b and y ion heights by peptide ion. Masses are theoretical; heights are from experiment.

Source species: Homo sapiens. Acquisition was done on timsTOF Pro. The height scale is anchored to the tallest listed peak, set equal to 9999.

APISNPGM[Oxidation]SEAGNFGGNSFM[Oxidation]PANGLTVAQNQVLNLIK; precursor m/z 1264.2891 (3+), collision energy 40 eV
- 483.256 <6228> b5
- 487.324 <8768> y4
- 600.408 <3153> y5
- 784.366 <5383> b8
- 827.535 <4152> y7
- 897.018 <9999> y17(2+)
- 941.578 <5307> y8
- 970.535 <3769> y18(2+)
- 1069.636 <4613> y9
- 1140.674 <6692> y10
- 1340.790 <2384> y12

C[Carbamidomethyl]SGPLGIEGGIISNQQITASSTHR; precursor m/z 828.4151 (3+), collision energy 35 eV
- 305.091 <8520> b3
- 312.178 <7260> y2
- 515.228 <7406> b5
- 564.791 <4592> y10(2+)
- 572.250 <4074> b6
- 587.290 <9774> y5
- 621.813 <8442> y11(2+)
- 658.327 <9257> y6
- 665.329 <9037> y12(2+)
- 685.334 <9999> b7
- 721.871 <4592> y13(2+)
- 759.374 <8593> y7
- 814.376 <6742> b8
- 835.434 <9999> y16(2+)
- 871.398 <7480> b9
- 872.458 <5039> y8
- 899.956 <5405> y17(2+)
- 928.419 <6518> b10
- 956.498 <4665> y18(2+)
- 985.008 <7704> y19(2+)
- 1000.517 <3259> y9
- 1041.503 <4443> b11
- 1090.077 <6293> y21(2+)
- 1118.588 <2444> y22(2+)
- 1154.587 <4665> b12
- 1241.620 <6220> b13

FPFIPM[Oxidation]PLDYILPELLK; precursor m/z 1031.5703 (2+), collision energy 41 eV
- 392.197 <6860> b3
- 505.281 <9311> b4
- 599.376 <9018> y5
- 712.460 <3628> y6
- 825.544 <4314> y7
- 959.506 <9999> b8
- 1350.680 <5688> b11

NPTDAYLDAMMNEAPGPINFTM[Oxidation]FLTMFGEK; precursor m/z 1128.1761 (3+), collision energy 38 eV
- 428.178 <8286> b4
- 480.245 <9999> y4
- 611.286 <7838> y5
- 712.333 <8466> y6
- 775.362 <6488> b7
- 797.886 <7838> y13(2+)
- 846.412 <6847> y14(2+)
- 923.449 <7116> y16(2+)
- 958.968 <9909> y17(2+)
- 961.426 <5856> b9
- 972.486 <7209> y8
- 1080.511 <8107> y19(2+)
- 1092.467 <9102> b10
- 1119.521 <9909> y9
- 1247.070 <8832> y22(2+)
- 1337.550 <2793> b12
- 1481.680 <4233> y12

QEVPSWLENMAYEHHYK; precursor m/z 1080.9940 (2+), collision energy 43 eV
- 357.177 <8212> b3
- 447.235 <8749> y3
- 584.294 <9999> y4
- 727.341 <3215> b6
- 840.425 <5624> b7
- 876.400 <4731> y6
- 947.437 <6606> y7
- 1083.510 <6069> b9

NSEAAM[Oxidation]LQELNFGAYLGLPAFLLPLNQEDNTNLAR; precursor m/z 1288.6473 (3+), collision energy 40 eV
- 359.240 <5585> y3
- 473.199 <3234> b5
- 688.374 <4411> y6
- 692.844 <8726> y12(2+)
- 963.508 <9999> y17(2+)
- 1048.560 <6960> y19(2+)
- 1103.504 <7351> b10
- 1174.545 <7351> y10
- 1384.682 <8624> y12

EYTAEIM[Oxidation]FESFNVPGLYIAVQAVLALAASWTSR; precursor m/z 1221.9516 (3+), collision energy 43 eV
- 549.278 <4499> y4
- 636.310 <7402> y5
- 707.325 <5097> b6
- 707.347 <8300> y6
- 778.384 <4899> y7
- 891.468 <9999> y8
- 962.505 <2099> y9

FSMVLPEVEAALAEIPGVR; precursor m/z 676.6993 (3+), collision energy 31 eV
- 428.262 <6397> y4
- 465.217 <5059> b4
- 541.346 <3664> y5
- 578.301 <5405> b5
- 670.388 <9999> y6
- 725.899 <9475> y14(2+)
- 741.425 <8894> y7
- 804.396 <8781> b7
- 854.509 <5233> y8
- 903.464 <5405> b8
- 925.547 <6397> y9
- 996.584 <2500> y10
- 1032.507 <1105> b9
- 1103.544 <3199> b10
- 1174.581 <2617> b11
- 1224.695 <3604> y12
- 1287.665 <5873> b12